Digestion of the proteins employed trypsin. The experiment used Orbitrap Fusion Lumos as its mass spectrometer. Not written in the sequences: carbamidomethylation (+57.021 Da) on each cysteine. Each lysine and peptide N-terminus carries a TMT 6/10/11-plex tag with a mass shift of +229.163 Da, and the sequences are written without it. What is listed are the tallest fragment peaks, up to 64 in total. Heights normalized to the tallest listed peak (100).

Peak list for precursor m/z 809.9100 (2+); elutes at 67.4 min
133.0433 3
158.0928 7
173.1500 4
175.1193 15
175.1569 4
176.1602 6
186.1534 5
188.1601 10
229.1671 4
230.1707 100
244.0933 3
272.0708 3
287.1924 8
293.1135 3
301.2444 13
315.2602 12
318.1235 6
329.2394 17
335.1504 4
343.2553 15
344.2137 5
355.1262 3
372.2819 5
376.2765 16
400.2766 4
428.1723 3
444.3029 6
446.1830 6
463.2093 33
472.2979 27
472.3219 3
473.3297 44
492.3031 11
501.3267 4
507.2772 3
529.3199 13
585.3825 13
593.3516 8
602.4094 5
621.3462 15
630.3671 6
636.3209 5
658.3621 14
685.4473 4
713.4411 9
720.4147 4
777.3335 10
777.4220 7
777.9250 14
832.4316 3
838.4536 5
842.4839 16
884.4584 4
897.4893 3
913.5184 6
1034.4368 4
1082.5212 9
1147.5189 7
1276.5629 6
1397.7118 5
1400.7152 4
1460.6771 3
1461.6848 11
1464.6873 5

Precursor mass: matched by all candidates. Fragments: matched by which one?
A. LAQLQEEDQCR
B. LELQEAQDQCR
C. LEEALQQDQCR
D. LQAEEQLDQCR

The answer is B.

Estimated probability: 99%
Fragment ions:
- 175.1193: y1
- 335.1504: y2
- 463.2093: y3
- 777.3335: y6
- 1034.4368: y8
- 1147.5189: y9
- 1276.5629: y10
- 343.2553: b1
- 472.2979: b2
- 585.3825: b3
- 713.4411: b4
- 842.4839: b5
- 913.5184: b6
- 158.0928: y1-NH3
- 318.1235: y2-NH3
- 446.1830: y3-NH3
- 315.2602: a1
- 444.3029: a2
- 685.4473: a4
- 133.0433: C(cam) immonium
- 230.1707: intact tag